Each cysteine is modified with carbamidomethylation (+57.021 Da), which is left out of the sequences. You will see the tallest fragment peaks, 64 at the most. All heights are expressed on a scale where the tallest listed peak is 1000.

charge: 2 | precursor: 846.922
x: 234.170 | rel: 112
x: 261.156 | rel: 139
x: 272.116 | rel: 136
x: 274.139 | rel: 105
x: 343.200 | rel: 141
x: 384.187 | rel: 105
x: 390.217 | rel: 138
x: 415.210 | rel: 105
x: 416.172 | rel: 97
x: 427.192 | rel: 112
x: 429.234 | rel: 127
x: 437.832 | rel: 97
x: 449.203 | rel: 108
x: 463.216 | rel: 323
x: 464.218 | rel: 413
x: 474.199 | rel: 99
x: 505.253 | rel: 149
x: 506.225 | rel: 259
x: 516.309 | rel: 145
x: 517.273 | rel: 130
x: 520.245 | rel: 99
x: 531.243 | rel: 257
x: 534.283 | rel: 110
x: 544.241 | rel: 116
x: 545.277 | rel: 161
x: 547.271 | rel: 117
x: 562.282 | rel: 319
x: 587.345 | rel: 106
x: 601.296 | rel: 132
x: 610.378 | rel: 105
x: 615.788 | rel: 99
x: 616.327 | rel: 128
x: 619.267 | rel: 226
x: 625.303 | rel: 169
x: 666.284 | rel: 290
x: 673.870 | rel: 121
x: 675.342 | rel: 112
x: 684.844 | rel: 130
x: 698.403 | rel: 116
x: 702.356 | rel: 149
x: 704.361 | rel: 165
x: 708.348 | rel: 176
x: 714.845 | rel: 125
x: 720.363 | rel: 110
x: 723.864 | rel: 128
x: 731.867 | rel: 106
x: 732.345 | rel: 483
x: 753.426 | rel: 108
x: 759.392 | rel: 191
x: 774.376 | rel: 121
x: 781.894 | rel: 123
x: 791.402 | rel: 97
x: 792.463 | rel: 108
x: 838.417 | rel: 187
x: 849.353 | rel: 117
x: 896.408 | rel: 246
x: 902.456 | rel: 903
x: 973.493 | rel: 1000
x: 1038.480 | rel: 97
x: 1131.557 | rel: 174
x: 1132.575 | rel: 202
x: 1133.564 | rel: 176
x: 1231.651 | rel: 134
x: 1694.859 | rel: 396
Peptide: LFSDVGTAGLLDDVDR
Probability correct: 90%
Formula: C73H117N19O27 | Monoisotopic mass: 1691.8366 Da | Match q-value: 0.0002 | From protein: Outer membrane protein assembly factor BamA (bamA, A0A0H3C9L0)
Identified fragments:
y5	619.27
y6	732.35
y8	902.46
y9	973.49
y11	1131.56
b2	261.16
b4	463.22
b5	562.28
b7	720.36
b8	791.40
y14-NH3(2+)	708.35
b6-H2O	601.30
b7-H2O	702.36
prec-NH3(2+)	838.42
FSDV internal	449.20

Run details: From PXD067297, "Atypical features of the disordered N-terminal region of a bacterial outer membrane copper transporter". Organism(s): Caulobacter vibrioides NA1000. Caulobacter vibrioides strains with mutated or truncated PcoB (outer membrane copper transporter) and PcoA were compared by proteomics of periplasmic/outer membrane fractions. The study asks how the PcoB N-terminal domain affects PcoA and PcoB abundance and stability. Conditions of this sample: strain: NA1000; medium: PYE. The proteins had been digested by trypsin. Analysis was carried out on timsTOF Pro.